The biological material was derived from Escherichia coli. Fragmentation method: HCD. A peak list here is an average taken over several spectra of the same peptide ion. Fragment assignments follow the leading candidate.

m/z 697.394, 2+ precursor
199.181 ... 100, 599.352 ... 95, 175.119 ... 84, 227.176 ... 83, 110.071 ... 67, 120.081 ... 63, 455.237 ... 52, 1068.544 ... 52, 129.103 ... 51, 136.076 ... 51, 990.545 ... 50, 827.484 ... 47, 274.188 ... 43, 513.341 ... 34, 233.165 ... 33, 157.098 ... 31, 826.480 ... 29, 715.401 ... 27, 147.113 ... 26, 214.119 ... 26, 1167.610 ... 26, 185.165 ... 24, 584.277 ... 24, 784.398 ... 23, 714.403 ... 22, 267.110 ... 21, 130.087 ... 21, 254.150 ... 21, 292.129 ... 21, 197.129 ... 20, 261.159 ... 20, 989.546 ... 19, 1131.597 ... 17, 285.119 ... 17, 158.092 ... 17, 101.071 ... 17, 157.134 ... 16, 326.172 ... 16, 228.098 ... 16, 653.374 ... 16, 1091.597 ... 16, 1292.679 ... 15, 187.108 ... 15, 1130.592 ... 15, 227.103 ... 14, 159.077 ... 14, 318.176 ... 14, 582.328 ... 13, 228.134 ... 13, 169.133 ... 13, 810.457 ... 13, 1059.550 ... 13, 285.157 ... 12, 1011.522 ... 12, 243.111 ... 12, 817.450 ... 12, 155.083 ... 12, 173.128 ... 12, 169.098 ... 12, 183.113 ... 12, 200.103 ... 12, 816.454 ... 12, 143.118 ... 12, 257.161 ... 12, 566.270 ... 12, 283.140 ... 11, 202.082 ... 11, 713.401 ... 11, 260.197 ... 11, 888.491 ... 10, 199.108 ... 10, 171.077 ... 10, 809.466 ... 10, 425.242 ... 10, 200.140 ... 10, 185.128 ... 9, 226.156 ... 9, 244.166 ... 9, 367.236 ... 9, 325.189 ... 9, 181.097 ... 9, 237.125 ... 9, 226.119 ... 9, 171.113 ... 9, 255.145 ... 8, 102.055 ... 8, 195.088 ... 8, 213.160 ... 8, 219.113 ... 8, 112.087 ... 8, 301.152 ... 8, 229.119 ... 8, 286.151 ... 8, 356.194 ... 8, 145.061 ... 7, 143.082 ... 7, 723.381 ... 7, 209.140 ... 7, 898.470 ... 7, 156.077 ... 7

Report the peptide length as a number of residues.
14 amino acid residues.

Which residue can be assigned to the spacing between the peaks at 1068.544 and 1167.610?
Gap of 99.066 observed, consistent with residue mass 99.068 for valine (V).

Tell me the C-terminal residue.
It is lysine (K).

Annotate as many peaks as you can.
147.113 → y1
261.159 → y2
318.176 → y3
455.237 → y4
584.277 → y5
784.398 → y7
1011.522 → y10
1068.544 → y11
1167.610 → y12
227.176 → b2
129.103 → y1-H2O
130.087 → y1-NH3
301.152 → y3-NH3
566.270 → y5-H2O
199.181 → a2
214.119 → internal VGG
228.134 → internal GGL
285.157 → internal GGGL
102.055 → immonium E
110.071 → immonium H

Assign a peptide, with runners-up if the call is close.
LLVGGGLSIEHGNK 99%

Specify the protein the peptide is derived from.
Sulfite reductase [NADPH] hemoprotein beta-component (cysI, P17846), residues 251 to 264.

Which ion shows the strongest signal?
Peak at m/z 199.181, assigned a2: the first 2 residues (LL), charge 1+, minus CO.